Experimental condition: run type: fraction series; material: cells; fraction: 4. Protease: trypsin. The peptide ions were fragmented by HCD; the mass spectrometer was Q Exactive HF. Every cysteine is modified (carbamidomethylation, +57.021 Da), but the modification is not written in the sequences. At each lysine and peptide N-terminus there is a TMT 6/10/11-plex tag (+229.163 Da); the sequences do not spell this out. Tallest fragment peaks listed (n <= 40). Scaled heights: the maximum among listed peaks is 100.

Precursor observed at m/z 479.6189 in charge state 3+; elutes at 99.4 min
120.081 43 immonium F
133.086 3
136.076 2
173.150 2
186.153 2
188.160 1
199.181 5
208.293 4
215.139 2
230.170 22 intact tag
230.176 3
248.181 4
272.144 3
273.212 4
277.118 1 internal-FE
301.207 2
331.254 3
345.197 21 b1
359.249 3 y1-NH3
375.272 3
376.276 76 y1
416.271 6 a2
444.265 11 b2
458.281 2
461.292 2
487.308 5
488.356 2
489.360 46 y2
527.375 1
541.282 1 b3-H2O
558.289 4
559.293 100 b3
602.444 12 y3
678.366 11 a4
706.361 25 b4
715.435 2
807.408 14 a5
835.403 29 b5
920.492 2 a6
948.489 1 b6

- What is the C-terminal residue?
  That is lysine (K).

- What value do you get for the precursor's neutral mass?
  1435.835 Da, i.e. (m/z − 1.00728) × 3.

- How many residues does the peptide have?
  It contains 8 residues.

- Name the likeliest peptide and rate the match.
  DVDFELIK [secure, 99%]